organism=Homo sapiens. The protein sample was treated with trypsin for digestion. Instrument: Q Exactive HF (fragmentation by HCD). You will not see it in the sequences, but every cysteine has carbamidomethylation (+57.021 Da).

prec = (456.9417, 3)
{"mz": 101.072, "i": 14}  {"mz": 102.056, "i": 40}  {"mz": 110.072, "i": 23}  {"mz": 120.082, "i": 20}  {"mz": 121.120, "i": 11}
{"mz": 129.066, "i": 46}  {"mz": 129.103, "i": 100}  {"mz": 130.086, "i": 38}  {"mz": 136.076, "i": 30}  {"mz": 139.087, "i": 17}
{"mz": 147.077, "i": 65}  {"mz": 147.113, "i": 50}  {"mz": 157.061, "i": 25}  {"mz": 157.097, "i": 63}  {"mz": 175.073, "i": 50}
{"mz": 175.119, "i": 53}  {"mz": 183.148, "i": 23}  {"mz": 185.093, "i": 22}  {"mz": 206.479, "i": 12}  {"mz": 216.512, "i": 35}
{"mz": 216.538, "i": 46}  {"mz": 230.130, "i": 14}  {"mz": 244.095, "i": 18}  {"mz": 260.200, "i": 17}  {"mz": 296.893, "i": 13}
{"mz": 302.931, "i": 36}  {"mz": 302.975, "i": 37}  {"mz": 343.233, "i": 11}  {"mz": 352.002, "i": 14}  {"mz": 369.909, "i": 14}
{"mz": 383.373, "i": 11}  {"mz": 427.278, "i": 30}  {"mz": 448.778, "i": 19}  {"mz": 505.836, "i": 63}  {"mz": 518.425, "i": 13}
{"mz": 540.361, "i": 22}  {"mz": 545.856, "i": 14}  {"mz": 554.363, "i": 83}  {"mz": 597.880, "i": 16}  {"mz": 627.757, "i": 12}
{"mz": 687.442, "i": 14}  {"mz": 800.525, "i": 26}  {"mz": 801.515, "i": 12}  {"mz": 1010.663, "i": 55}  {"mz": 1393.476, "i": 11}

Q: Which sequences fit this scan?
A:
1. SSSPPILTKPTLK (prob. 99%)

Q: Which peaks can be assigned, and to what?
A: y1 at 147.11, y2 at 260.20, y6 at 687.44, y7 at 800.53, y9 at 1010.66, y9^2 at 505.84, y10^2 at 554.36, y10^3 at 369.91, y11^2 at 597.88, b2 at 175.07, y1-H2O at 129.10, y1-NH3 at 130.09, y3-H2O at 343.23, y10-NH3^2 at 545.86, b2-H2O at 157.06, b3-H2O at 244.10, a2 at 147.08, int(SP-CO) at 157.10, int(SP) at 185.09